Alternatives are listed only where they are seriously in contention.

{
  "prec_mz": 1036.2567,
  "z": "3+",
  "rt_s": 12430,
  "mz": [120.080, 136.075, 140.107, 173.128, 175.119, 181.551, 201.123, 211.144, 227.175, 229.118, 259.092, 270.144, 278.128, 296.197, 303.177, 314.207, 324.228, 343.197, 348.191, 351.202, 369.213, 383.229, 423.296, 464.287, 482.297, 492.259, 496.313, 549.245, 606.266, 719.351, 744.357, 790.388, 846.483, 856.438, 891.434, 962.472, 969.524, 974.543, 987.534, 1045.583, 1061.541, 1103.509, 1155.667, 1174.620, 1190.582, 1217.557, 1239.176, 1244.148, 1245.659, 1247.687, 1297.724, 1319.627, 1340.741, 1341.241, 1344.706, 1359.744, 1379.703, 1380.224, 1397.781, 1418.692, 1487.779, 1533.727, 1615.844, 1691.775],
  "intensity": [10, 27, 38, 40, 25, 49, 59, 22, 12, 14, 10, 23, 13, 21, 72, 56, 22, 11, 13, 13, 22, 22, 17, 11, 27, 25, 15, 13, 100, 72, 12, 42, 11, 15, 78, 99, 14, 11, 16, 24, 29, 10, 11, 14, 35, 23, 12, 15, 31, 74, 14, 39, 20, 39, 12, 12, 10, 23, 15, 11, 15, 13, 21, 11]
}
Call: SILLSVPLLVVDNKQEIAEAQQLITICR - 99%
Modifications: none
Precursor error: +0.4 ppm
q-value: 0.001
Taxon: Homo sapiens
Explained peaks: 173.128 a2, 175.119 y1, 201.123 b2, 278.128 y2, 296.197 b3-H2O, 303.177 y5^2, 314.207 b3, 324.228 PLL internal, 351.202 y6-NH3^2, 423.296 VPLL internal, 492.259 y4, 496.313 b5-H2O, 846.483 y7, 974.543 y8, 1045.583 y9, 1174.620 y10, 1239.176 y22-NH3^2, 1245.659 y11, 1247.687 y22^2, 1340.741 y24^2, 1341.241 y24^2 iso1, 1487.779 y13, 1615.844 y14

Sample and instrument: Species listed for the study: Escherichia coli and Homo sapiens. Recorded for this sample: strain: A549; material: cells; treatment: 4% formaldehyde fixation; dose: 1 mM labeling reagent; time: 30 min labeling; medium: Ham's F-12K with 10% FBS. Peptides were generated by digestion with trypsin. Setup: Orbitrap Eclipse, HCD.